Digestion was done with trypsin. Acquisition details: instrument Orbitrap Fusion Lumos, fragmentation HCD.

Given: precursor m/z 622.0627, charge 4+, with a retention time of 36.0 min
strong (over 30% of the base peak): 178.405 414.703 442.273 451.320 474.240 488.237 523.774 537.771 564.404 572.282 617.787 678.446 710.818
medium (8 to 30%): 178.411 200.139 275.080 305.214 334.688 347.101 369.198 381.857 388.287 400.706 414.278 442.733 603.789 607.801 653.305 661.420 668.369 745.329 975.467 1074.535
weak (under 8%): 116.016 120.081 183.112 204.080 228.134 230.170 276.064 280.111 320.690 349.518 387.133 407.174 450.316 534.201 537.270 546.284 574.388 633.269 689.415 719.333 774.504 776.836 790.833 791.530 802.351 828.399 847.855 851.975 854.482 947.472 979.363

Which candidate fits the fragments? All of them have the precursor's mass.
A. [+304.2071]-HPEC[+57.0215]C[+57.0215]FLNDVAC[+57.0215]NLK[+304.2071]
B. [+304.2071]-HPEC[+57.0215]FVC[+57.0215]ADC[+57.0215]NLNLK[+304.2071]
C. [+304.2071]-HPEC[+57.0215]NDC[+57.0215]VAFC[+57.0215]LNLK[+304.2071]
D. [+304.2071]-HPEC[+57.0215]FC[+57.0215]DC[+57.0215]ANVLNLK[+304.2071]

Candidate B. Matching b and y ions: 8 for A, 18 for B, 10 for C and 12 for D.

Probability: 99%
Explained peaks: 120.081 imm F; 200.139 NL-CO internal; 228.134 NL internal; 275.080 C[+57.0215]N internal; 276.064 DC[+57.0215] internal; 305.214 cleaved tag; 334.688 b3(2+); 347.101 C[+57.0215]AD internal; 387.133 PEC[+57.0215] internal; 407.174 C[+57.0215]FV internal; 414.278 a1; 414.703 b4(2+); 442.273 b1; 451.320 y1; 488.237 b5(2+); 534.201 PEC[+57.0215]F internal; 537.771 b6(2+); 564.404 y2; 617.787 b7(2+); 633.269 PEC[+57.0215]FV internal; 653.305 b8(2+); 661.420 y3-NH3; 668.369 b3; 678.446 y3; 710.818 b9(2+); 774.504 y4-NH3; 790.833 b10(2+); 791.530 y4; 828.399 b4; 847.855 b11(2+); 947.472 a5; 975.467 b5; 1074.535 b6